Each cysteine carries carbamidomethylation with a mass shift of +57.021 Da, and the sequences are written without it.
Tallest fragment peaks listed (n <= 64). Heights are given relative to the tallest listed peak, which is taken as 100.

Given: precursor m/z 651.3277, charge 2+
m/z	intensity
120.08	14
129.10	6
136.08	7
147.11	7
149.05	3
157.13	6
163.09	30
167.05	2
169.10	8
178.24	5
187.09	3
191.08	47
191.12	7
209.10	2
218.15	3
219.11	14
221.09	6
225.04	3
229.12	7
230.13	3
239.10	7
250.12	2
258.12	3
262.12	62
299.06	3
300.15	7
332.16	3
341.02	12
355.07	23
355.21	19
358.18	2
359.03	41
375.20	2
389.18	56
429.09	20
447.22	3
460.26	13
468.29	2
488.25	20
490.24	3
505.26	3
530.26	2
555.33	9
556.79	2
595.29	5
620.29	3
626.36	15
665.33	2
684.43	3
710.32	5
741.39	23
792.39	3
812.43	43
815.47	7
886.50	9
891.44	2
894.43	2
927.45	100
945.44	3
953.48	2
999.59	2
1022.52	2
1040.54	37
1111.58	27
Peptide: (+43.01)-FALDADASLHAK (85%)
Formula: C57H88N16O19
Monoisotopic mass: 1300.6412 Da
Mass error: -0.2 ppm
Explained intensity: 59%
Backbone bonds with an ion: 11 of 11
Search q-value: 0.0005
Measured neutral mass: 1300.641 Da
Order not shown by the fragments: none
Ions assigned:
147.11: y1 +K
218.15: y2 +A
355.21: y3 +H
468.29: y4 +L
555.33: y5 +S
626.36: y6 +A
741.39: y7 +D
812.43: y8 +A
927.45: y9 +D
1040.54: y10 +L
1111.58: y11 +A
191.08: b1 +(+43.01)-F
262.12: b2 +A
375.20: b3 +L
490.24: b4 +D
129.10: y1-H2O
1022.52: y10-H2O
163.09: a1
209.10: int(HA)
229.12: int(LD)
300.15: int(ALD)
120.08: Imm-F

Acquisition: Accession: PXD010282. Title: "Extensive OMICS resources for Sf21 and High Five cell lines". Organisms in this study: Spodoptera frugiperda and Trichoplusia ni. The sample: strain: High Five; material: cells; extract: tryptic peptides, high pH reversed-phase prefractionated; method: MaxQuant Andromeda peak list, HCD FTMS. Enzyme: trypsin. Processing: isotope clusters collapsed and converted to charge 1; other peaks left as measured.